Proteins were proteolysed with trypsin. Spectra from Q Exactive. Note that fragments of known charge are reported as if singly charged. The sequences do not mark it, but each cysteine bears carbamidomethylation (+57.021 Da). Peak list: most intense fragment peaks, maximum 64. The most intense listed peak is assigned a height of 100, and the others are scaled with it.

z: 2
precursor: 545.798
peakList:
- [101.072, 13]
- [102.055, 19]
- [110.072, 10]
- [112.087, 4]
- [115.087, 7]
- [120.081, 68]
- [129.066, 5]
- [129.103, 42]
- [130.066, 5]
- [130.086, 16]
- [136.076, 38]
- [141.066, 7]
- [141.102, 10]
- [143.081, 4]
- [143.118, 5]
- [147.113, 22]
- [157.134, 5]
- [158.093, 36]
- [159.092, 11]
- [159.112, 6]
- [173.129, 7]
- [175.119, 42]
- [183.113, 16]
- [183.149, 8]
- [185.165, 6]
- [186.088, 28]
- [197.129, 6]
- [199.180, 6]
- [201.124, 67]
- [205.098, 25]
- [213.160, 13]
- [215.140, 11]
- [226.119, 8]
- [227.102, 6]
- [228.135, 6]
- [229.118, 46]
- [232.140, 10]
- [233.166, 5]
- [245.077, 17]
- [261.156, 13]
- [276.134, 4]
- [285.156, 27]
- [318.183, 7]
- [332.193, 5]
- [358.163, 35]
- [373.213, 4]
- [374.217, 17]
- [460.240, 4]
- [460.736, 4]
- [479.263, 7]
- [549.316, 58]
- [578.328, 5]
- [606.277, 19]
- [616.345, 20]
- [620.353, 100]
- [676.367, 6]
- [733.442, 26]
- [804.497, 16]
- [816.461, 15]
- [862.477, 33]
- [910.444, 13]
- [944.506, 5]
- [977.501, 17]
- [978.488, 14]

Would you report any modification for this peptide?
Nope.

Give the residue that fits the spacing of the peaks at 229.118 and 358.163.
Gap of 129.045 observed, consistent with residue mass 129.043 for glutamate (E).

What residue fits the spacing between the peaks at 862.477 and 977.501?
The distance between the peaks is 115.024, which fits the residue mass of aspartate (D), 115.027.

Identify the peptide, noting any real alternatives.
LDELAGFIGR
Estimated confidence: 99%
Competing matches: nothing close

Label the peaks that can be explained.
y1 175.119, y2 232.140, y5 549.316, y6 620.353, y7 733.442, y8 862.477, y9 977.501, b2 229.118, b3 358.163, y1-NH3 158.093, a2 201.124, int AG-CO 101.072, int AG 129.066, int GF 205.098, int DE 245.077, int AGF 276.134, int GFI 318.183, imm E 102.055, imm R-NH3 112.087, imm F 120.081